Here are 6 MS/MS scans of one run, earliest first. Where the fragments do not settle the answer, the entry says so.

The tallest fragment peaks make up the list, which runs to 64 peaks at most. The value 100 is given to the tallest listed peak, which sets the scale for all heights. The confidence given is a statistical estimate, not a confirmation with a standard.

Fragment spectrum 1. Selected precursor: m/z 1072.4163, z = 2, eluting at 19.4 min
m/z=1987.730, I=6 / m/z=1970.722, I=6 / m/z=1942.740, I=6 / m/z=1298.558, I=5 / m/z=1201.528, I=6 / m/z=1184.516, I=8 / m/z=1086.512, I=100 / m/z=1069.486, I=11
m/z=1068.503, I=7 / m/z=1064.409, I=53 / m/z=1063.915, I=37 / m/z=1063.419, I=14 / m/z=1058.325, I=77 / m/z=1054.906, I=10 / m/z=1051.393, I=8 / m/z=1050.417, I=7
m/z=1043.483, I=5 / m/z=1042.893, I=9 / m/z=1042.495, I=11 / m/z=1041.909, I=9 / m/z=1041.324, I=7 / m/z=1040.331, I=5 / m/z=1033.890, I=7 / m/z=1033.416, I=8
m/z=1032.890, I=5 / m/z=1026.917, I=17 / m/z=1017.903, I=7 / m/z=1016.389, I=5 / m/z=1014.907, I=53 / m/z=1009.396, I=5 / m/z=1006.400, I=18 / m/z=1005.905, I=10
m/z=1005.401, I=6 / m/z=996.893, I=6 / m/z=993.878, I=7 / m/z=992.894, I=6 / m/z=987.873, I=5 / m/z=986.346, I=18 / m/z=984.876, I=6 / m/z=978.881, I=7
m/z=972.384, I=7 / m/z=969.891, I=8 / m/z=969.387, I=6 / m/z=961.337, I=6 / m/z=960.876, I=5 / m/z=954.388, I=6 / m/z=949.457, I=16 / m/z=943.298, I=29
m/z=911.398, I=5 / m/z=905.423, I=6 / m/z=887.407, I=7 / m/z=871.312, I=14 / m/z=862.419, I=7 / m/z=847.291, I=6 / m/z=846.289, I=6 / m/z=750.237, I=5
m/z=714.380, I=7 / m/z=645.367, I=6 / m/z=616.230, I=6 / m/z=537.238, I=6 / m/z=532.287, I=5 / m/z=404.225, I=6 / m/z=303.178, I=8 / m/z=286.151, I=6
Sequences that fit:
1. DSGC[Carbamidomethyl]C[Carbamidomethyl]VQNDHSGC[Carbamidomethyl]IQTQR, carrying a sodium ion in place of a proton (+21.982 Da) at an undetermined site (tentative)
Neutral mass: 2142.818 Da
Peak assignments:
m/z=1987.730, I=6 [unassigned] / m/z=1970.722, I=6 [unassigned] / m/z=1942.740, I=6 [unassigned] / m/z=1298.558, I=5 [y11-NH3] / m/z=1201.528, I=6 [y10] / m/z=1184.516, I=8 [y10-NH3] / m/z=1086.512, I=100 [y9] / m/z=1069.486, I=11 [y9-NH3]
m/z=1068.503, I=7 [y9-H2O] / m/z=1064.409, I=53 [precursor-NH3++ 13C] / m/z=1063.915, I=37 [precursor-NH3++] / m/z=1063.419, I=14 [precursor-H2O++] / m/z=1058.325, I=77 [b9] / m/z=1054.906, I=10 [unassigned] / m/z=1051.393, I=8 [unassigned] / m/z=1050.417, I=7 [unassigned]
m/z=1043.483, I=5 [unassigned] / m/z=1042.893, I=9 [unassigned] / m/z=1042.495, I=11 [unassigned] / m/z=1041.909, I=9 [unassigned] / m/z=1041.324, I=7 [unassigned] / m/z=1040.331, I=5 [unassigned] / m/z=1033.890, I=7 [unassigned] / m/z=1033.416, I=8 [unassigned]
m/z=1032.890, I=5 [unassigned] / m/z=1026.917, I=17 [unassigned] / m/z=1017.903, I=7 [unassigned] / m/z=1016.389, I=5 [unassigned] / m/z=1014.907, I=53 [unassigned] / m/z=1009.396, I=5 [unassigned] / m/z=1006.400, I=18 [unassigned] / m/z=1005.905, I=10 [unassigned]
m/z=1005.401, I=6 [unassigned] / m/z=996.893, I=6 [unassigned] / m/z=993.878, I=7 [unassigned] / m/z=992.894, I=6 [unassigned] / m/z=987.873, I=5 [unassigned] / m/z=986.346, I=18 [unassigned] / m/z=984.876, I=6 [unassigned] / m/z=978.881, I=7 [unassigned]
m/z=972.384, I=7 [unassigned] / m/z=969.891, I=8 [unassigned] / m/z=969.387, I=6 [unassigned] / m/z=961.337, I=6 [unassigned] / m/z=960.876, I=5 [unassigned] / m/z=954.388, I=6 [unassigned] / m/z=949.457, I=16 [y8] / m/z=943.298, I=29 [b8]
m/z=911.398, I=5 [unassigned] / m/z=905.423, I=6 [unassigned] / m/z=887.407, I=7 [unassigned] / m/z=871.312, I=14 [unassigned] / m/z=862.419, I=7 [y7] / m/z=847.291, I=6 [unassigned] / m/z=846.289, I=6 [unassigned] / m/z=750.237, I=5 [b13++]
m/z=714.380, I=7 [unassigned] / m/z=645.367, I=6 [y5] / m/z=616.230, I=6 [unassigned] / m/z=537.238, I=6 [unassigned] / m/z=532.287, I=5 [y4] / m/z=404.225, I=6 [y3] / m/z=303.178, I=8 [y2] / m/z=286.151, I=6 [y2-NH3]

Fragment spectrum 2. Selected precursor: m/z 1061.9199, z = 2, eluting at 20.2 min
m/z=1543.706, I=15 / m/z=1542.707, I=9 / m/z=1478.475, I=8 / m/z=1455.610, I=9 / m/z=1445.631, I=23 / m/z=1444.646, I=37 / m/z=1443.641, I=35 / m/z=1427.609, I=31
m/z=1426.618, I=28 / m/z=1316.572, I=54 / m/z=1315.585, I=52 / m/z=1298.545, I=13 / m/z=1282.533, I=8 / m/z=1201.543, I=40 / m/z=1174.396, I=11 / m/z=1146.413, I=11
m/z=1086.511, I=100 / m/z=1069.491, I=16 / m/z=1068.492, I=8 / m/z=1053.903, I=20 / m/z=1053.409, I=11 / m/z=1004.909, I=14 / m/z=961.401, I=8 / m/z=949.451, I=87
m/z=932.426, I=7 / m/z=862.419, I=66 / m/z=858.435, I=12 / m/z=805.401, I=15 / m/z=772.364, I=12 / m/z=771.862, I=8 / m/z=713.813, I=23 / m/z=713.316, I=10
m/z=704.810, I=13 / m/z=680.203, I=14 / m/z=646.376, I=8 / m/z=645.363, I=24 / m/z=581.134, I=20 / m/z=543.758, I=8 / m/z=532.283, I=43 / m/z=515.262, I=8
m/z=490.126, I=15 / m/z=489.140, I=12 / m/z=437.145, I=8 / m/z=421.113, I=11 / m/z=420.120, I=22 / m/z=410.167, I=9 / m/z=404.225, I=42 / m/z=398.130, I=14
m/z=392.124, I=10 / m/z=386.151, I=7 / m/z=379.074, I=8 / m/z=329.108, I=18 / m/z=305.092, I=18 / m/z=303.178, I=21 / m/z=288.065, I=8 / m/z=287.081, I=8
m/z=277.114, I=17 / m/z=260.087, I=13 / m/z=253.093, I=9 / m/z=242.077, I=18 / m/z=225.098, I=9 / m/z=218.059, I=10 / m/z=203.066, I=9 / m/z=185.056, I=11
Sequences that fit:
1. DSGC[Carbamidomethyl]C[Carbamidomethyl]VQN[Deamidated]DHSGC[Carbamidomethyl]IQTQR (speculative)
2. DSGC[Carbamidomethyl]C[Carbamidomethyl]VQ[Deamidated]NDHSGC[Carbamidomethyl]IQTQR (speculative)
Neutral mass: 2121.825 Da
Peak assignments, taking the likeliest candidate:
m/z=1543.706, I=15 [y13] / m/z=1542.707, I=9 [unassigned] / m/z=1478.475, I=8 [b13] / m/z=1455.610, I=9 [unassigned] / m/z=1445.631, I=23 [unassigned] / m/z=1444.646, I=37 [y12] / m/z=1443.641, I=35 [unassigned] / m/z=1427.609, I=31 [y12-NH3]
m/z=1426.618, I=28 [y12-H2O] / m/z=1316.572, I=54 [y11] / m/z=1315.585, I=52 [unassigned] / m/z=1298.545, I=13 [y11-H2O] / m/z=1282.533, I=8 [unassigned] / m/z=1201.543, I=40 [y10] / m/z=1174.396, I=11 [b10] / m/z=1146.413, I=11 [unassigned]
m/z=1086.511, I=100 [y9] / m/z=1069.491, I=16 [y9-NH3] / m/z=1068.492, I=8 [y9-H2O] / m/z=1053.903, I=20 [precursor-NH3++ 13C] / m/z=1053.409, I=11 [precursor-NH3++] / m/z=1004.909, I=14 [unassigned] / m/z=961.401, I=8 [unassigned] / m/z=949.451, I=87 [y8]
m/z=932.426, I=7 [y8-NH3] / m/z=862.419, I=66 [y7] / m/z=858.435, I=12 [unassigned] / m/z=805.401, I=15 [y6] / m/z=772.364, I=12 [y13++] / m/z=771.862, I=8 [unassigned] / m/z=713.813, I=23 [y12-H2O++] / m/z=713.316, I=10 [unassigned]
m/z=704.810, I=13 [unassigned] / m/z=680.203, I=14 [unassigned] / m/z=646.376, I=8 [unassigned] / m/z=645.363, I=24 [y5] / m/z=581.134, I=20 [unassigned] / m/z=543.758, I=8 [y9++] / m/z=532.283, I=43 [y4] / m/z=515.262, I=8 [y4-NH3]
m/z=490.126, I=15 [unassigned] / m/z=489.140, I=12 [unassigned] / m/z=437.145, I=8 [unassigned] / m/z=421.113, I=11 [unassigned] / m/z=420.120, I=22 [b4] / m/z=410.167, I=9 [unassigned] / m/z=404.225, I=42 [y3] / m/z=398.130, I=14 [unassigned]
m/z=392.124, I=10 [a4] / m/z=386.151, I=7 [unassigned] / m/z=379.074, I=8 [unassigned] / m/z=329.108, I=18 [unassigned] / m/z=305.092, I=18 [internal SGC[Carbamidomethyl]] / m/z=303.178, I=21 [y2] / m/z=288.065, I=8 [unassigned] / m/z=287.081, I=8 [internal SGC[Carbamidomethyl]-H2O]
m/z=277.114, I=17 [unassigned] / m/z=260.087, I=13 [b3] / m/z=253.093, I=9 [internal DH] / m/z=242.077, I=18 [b3-H2O] / m/z=225.098, I=9 [internal HS] / m/z=218.059, I=10 [internal GC[Carbamidomethyl]] / m/z=203.066, I=9 [b2] / m/z=185.056, I=11 [b2-H2O]

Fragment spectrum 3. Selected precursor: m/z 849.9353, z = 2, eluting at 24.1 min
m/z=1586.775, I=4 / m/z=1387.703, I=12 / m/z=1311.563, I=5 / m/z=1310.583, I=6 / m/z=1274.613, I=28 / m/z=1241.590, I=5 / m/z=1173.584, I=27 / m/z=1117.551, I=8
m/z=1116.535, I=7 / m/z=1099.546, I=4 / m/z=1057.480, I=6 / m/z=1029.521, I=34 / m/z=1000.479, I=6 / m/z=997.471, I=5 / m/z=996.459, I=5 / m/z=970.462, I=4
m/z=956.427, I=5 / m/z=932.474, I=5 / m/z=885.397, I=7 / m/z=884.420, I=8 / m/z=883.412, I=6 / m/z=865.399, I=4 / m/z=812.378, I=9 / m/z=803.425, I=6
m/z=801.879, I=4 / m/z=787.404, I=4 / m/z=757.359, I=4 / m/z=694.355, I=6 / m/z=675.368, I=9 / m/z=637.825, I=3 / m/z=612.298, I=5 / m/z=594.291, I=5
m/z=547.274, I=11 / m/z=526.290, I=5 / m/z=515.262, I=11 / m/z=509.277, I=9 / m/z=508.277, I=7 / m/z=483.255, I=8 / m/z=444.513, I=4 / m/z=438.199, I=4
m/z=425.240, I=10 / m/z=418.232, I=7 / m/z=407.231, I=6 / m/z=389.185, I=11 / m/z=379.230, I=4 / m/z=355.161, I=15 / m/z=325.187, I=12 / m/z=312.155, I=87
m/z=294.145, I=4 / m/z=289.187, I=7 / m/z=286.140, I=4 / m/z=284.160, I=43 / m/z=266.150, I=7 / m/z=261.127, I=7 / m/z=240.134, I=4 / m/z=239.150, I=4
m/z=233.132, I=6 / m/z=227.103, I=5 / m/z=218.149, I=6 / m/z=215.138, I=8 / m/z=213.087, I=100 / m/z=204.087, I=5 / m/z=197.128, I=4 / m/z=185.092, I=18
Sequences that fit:
1. [Delta:H(2)C(2)]-EGVLTGSPEQKEEAAK (good)
Modifications: an acetaldehyde adduct on the N-terminus; Matched intensity: 71%; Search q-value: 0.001; From protein: Stalled ribosome sensor GCN1 (GCN1, Q92616); Residues: 2270-2285; Neutral mass: 1697.856 Da; Residues whose order the peaks leave open: E1-G2, G6-S7, A15-K16
Peak assignments:
m/z=1586.775, I=4 [unassigned] / m/z=1387.703, I=12 [y13] / m/z=1311.563, I=5 [unassigned] / m/z=1310.583, I=6 [unassigned] / m/z=1274.613, I=28 [y12] / m/z=1241.590, I=5 [unassigned] / m/z=1173.584, I=27 [y11] / m/z=1117.551, I=8 [unassigned]
m/z=1116.535, I=7 [unassigned] / m/z=1099.546, I=4 [unassigned] / m/z=1057.480, I=6 [unassigned] / m/z=1029.521, I=34 [y9] / m/z=1000.479, I=6 [unassigned] / m/z=997.471, I=5 [unassigned] / m/z=996.459, I=5 [unassigned] / m/z=970.462, I=4 [unassigned]
m/z=956.427, I=5 [unassigned] / m/z=932.474, I=5 [y8] / m/z=885.397, I=7 [unassigned] / m/z=884.420, I=8 [unassigned] / m/z=883.412, I=6 [unassigned] / m/z=865.399, I=4 [unassigned] / m/z=812.378, I=9 [unassigned] / m/z=803.425, I=6 [y7]
m/z=801.879, I=4 [unassigned] / m/z=787.404, I=4 [unassigned] / m/z=757.359, I=4 [unassigned] / m/z=694.355, I=6 [y13++] / m/z=675.368, I=9 [y6] / m/z=637.825, I=3 [unassigned] / m/z=612.298, I=5 [internal PEQKE] / m/z=594.291, I=5 [unassigned]
m/z=547.274, I=11 [y5] / m/z=526.290, I=5 [b5] / m/z=515.262, I=11 [y9++] / m/z=509.277, I=9 [unassigned] / m/z=508.277, I=7 [b5-H2O] / m/z=483.255, I=8 [internal PEQK] / m/z=444.513, I=4 [unassigned] / m/z=438.199, I=4 [unassigned]
m/z=425.240, I=10 [b4] / m/z=418.232, I=7 [y4] / m/z=407.231, I=6 [b4-H2O] / m/z=389.185, I=11 [unassigned] / m/z=379.230, I=4 [unassigned] / m/z=355.161, I=15 [internal PEQ] / m/z=325.187, I=12 [unassigned] / m/z=312.155, I=87 [b3]
m/z=294.145, I=4 [b3-H2O] / m/z=289.187, I=7 [y3] / m/z=286.140, I=4 [unassigned] / m/z=284.160, I=43 [a3] / m/z=266.150, I=7 [unassigned] / m/z=261.127, I=7 [unassigned] / m/z=240.134, I=4 [unassigned] / m/z=239.150, I=4 [unassigned]
m/z=233.132, I=6 [unassigned] / m/z=227.103, I=5 [internal PE] / m/z=218.149, I=6 [y2] / m/z=215.138, I=8 [internal LT] / m/z=213.087, I=100 [b2] / m/z=204.087, I=5 [unassigned] / m/z=197.128, I=4 [internal LT-H2O] / m/z=185.092, I=18 [a2]

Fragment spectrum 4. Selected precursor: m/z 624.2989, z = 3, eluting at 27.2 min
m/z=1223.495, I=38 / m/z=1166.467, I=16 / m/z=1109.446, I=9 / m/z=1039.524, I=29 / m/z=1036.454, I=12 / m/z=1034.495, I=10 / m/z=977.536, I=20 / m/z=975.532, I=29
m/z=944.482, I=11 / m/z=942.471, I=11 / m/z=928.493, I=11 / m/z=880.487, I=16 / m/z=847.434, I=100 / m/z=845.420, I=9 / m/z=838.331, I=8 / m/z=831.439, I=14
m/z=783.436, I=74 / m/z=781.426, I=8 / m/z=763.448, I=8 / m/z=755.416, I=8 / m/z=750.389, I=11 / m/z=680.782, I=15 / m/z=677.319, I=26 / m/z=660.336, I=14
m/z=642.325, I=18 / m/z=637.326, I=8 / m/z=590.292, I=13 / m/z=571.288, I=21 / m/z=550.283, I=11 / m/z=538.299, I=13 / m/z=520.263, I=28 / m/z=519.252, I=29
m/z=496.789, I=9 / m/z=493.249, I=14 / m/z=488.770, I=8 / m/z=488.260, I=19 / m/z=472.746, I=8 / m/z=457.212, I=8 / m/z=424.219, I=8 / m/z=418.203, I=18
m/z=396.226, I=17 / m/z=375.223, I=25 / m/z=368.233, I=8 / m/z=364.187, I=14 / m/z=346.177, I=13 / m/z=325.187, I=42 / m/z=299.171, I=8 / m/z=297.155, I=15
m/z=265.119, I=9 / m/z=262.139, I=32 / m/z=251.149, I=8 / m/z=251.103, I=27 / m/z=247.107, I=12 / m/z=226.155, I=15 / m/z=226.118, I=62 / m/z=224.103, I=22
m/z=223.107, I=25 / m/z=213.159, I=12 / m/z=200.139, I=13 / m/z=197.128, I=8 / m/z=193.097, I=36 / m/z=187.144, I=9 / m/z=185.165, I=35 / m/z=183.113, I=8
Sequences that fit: no peptide assigned
Neutral mass: 1869.875 Da

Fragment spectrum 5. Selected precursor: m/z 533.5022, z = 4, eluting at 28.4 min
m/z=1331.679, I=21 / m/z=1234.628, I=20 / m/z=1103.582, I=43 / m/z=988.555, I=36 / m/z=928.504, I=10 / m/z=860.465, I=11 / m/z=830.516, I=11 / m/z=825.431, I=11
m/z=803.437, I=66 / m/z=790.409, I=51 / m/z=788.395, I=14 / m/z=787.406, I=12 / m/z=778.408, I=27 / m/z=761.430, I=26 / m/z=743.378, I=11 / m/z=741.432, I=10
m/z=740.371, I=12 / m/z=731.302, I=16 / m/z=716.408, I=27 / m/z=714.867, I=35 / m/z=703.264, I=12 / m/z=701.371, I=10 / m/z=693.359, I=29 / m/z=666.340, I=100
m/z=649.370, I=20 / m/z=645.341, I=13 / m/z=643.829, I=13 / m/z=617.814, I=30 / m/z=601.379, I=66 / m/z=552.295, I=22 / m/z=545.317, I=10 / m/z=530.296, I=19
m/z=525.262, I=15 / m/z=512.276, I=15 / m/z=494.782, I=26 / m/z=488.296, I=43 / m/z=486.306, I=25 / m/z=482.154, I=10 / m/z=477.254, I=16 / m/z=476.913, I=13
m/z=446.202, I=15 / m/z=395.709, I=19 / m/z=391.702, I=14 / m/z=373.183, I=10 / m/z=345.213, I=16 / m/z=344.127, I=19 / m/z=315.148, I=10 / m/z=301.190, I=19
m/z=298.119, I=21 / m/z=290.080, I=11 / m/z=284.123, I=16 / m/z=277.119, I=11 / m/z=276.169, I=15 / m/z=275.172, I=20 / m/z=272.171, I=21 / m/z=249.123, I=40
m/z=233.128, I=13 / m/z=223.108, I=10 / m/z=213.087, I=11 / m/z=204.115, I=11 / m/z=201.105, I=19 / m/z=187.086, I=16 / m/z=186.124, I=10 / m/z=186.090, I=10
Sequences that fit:
1. WQDDTGPPMDK[Carbamidomethyl]SDLGQKR (fair)
Neutral mass: 2129.980 Da
Peak assignments:
m/z=1331.679, I=21 [y11] / m/z=1234.628, I=20 [y10] / m/z=1103.582, I=43 [y9] / m/z=988.555, I=36 [y8] / m/z=928.504, I=10 [unassigned] / m/z=860.465, I=11 [unassigned] / m/z=830.516, I=11 [unassigned] / m/z=825.431, I=11 [unassigned]
m/z=803.437, I=66 [y7] / m/z=790.409, I=51 [unassigned] / m/z=788.395, I=14 [unassigned] / m/z=787.406, I=12 [unassigned] / m/z=778.408, I=27 [unassigned] / m/z=761.430, I=26 [unassigned] / m/z=743.378, I=11 [y13++] / m/z=741.432, I=10 [unassigned]
m/z=740.371, I=12 [unassigned] / m/z=731.302, I=16 [internal PMDK[Carbamidomethyl]SD] / m/z=716.408, I=27 [y6] / m/z=714.867, I=35 [y12++] / m/z=703.264, I=12 [b6] / m/z=701.371, I=10 [unassigned] / m/z=693.359, I=29 [unassigned] / m/z=666.340, I=100 [y11++]
m/z=649.370, I=20 [unassigned] / m/z=645.341, I=13 [unassigned] / m/z=643.829, I=13 [unassigned] / m/z=617.814, I=30 [y10++] / m/z=601.379, I=66 [y5] / m/z=552.295, I=22 [y9++] / m/z=545.317, I=10 [unassigned] / m/z=530.296, I=19 [unassigned]
m/z=525.262, I=15 [unassigned] / m/z=512.276, I=15 [unassigned] / m/z=494.782, I=26 [y8++] / m/z=488.296, I=43 [y4] / m/z=486.306, I=25 [unassigned] / m/z=482.154, I=10 [unassigned] / m/z=477.254, I=16 [unassigned] / m/z=476.913, I=13 [y12+++]
m/z=446.202, I=15 [unassigned] / m/z=395.709, I=19 [unassigned] / m/z=391.702, I=14 [unassigned] / m/z=373.183, I=10 [unassigned] / m/z=345.213, I=16 [unassigned] / m/z=344.127, I=19 [internal PMD] / m/z=315.148, I=10 [b2] / m/z=301.190, I=19 [y5++]
m/z=298.119, I=21 [b2-NH3] / m/z=290.080, I=11 [unassigned] / m/z=284.123, I=16 [unassigned] / m/z=277.119, I=11 [unassigned] / m/z=276.169, I=15 [unassigned] / m/z=275.172, I=20 [unassigned] / m/z=272.171, I=21 [unassigned] / m/z=249.123, I=40 [unassigned]
m/z=233.128, I=13 [unassigned] / m/z=223.108, I=10 [unassigned] / m/z=213.087, I=11 [unassigned] / m/z=204.115, I=11 [unassigned] / m/z=201.105, I=19 [unassigned] / m/z=187.086, I=16 [unassigned] / m/z=186.124, I=10 [unassigned] / m/z=186.090, I=10 [unassigned]

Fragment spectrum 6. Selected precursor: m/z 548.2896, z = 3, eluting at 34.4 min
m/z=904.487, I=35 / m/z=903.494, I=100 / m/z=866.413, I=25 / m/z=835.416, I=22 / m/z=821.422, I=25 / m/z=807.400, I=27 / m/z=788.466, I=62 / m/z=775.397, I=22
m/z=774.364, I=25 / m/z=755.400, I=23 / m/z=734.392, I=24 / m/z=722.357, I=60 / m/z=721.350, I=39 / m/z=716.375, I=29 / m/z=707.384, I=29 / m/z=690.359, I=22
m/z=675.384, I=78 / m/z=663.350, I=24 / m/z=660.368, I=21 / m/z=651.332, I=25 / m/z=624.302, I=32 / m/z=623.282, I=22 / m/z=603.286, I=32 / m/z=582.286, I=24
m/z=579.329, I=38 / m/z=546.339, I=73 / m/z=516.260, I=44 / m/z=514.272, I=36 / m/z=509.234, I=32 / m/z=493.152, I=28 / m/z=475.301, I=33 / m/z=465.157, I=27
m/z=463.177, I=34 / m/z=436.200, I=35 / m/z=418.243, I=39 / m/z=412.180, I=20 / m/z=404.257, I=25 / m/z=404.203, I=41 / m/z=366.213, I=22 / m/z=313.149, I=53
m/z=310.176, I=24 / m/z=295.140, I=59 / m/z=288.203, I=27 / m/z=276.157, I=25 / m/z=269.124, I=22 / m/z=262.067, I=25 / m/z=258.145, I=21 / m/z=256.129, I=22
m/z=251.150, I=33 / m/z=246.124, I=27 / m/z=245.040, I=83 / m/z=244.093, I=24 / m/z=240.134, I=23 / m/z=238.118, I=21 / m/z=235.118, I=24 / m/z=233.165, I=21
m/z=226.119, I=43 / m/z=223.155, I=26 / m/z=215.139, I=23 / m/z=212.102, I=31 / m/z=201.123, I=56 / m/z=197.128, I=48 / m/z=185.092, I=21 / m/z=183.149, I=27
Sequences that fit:
1. [Delta:H(2)C(2)]-AGTGVDNVDLEAATRK (good)
Modifications: an acetaldehyde adduct on the N-terminus; Matched intensity: 32%; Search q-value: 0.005; From protein: D-3-phosphoglycerate dehydrogenase (PHGDH, O43175); Residues: 76-91; Neutral mass: 1641.847 Da; Residues whose order the peaks leave open: A1-T3, V5-V8, T14-K16
Peak assignments:
m/z=904.487, I=35 [unassigned] / m/z=903.494, I=100 [y8] / m/z=866.413, I=25 [unassigned] / m/z=835.416, I=22 [unassigned] / m/z=821.422, I=25 [unassigned] / m/z=807.400, I=27 [unassigned] / m/z=788.466, I=62 [y7] / m/z=775.397, I=22 [unassigned]
m/z=774.364, I=25 [unassigned] / m/z=755.400, I=23 [unassigned] / m/z=734.392, I=24 [unassigned] / m/z=722.357, I=60 [b8-H2O] / m/z=721.350, I=39 [unassigned] / m/z=716.375, I=29 [unassigned] / m/z=707.384, I=29 [unassigned] / m/z=690.359, I=22 [unassigned]
m/z=675.384, I=78 [y6] / m/z=663.350, I=24 [unassigned] / m/z=660.368, I=21 [unassigned] / m/z=651.332, I=25 [unassigned] / m/z=624.302, I=32 [unassigned] / m/z=623.282, I=22 [b7-H2O] / m/z=603.286, I=32 [unassigned] / m/z=582.286, I=24 [unassigned]
m/z=579.329, I=38 [unassigned] / m/z=546.339, I=73 [y5] / m/z=516.260, I=44 [unassigned] / m/z=514.272, I=36 [unassigned] / m/z=509.234, I=32 [b6-H2O] / m/z=493.152, I=28 [unassigned] / m/z=475.301, I=33 [y4] / m/z=465.157, I=27 [unassigned]
m/z=463.177, I=34 [unassigned] / m/z=436.200, I=35 [unassigned] / m/z=418.243, I=39 [unassigned] / m/z=412.180, I=20 [unassigned] / m/z=404.257, I=25 [y3] / m/z=404.203, I=41 [unassigned] / m/z=366.213, I=22 [unassigned] / m/z=313.149, I=53 [b4]
m/z=310.176, I=24 [unassigned] / m/z=295.140, I=59 [b4-H2O] / m/z=288.203, I=27 [unassigned] / m/z=276.157, I=25 [unassigned] / m/z=269.124, I=22 [unassigned] / m/z=262.067, I=25 [unassigned] / m/z=258.145, I=21 [internal TGV] / m/z=256.129, I=22 [b3]
m/z=251.150, I=33 [unassigned] / m/z=246.124, I=27 [unassigned] / m/z=245.040, I=83 [unassigned] / m/z=244.093, I=24 [unassigned] / m/z=240.134, I=23 [internal TGV-H2O] / m/z=238.118, I=21 [b3-H2O] / m/z=235.118, I=24 [unassigned] / m/z=233.165, I=21 [unassigned]
m/z=226.119, I=43 [unassigned] / m/z=223.155, I=26 [unassigned] / m/z=215.139, I=23 [unassigned] / m/z=212.102, I=31 [unassigned] / m/z=201.123, I=56 [unassigned] / m/z=197.128, I=48 [unassigned] / m/z=185.092, I=21 [unassigned] / m/z=183.149, I=27 [unassigned]

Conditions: This one is from Homo sapiens. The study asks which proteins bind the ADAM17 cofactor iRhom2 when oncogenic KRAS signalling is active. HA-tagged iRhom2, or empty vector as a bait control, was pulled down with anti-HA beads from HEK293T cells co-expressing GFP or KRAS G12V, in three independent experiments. Sample details: material: cells (anti-HA immunoprecipitate); genotype: HA-iRhom2 wild type; treatment: GFP control; medium: DMEM high glucose with 10% FBS; extract: anti-HA pull-down, on-bead tryptic digest. Cleaved with trypsin. The peptide ions were fragmented by HCD; the mass spectrometer was Q Exactive.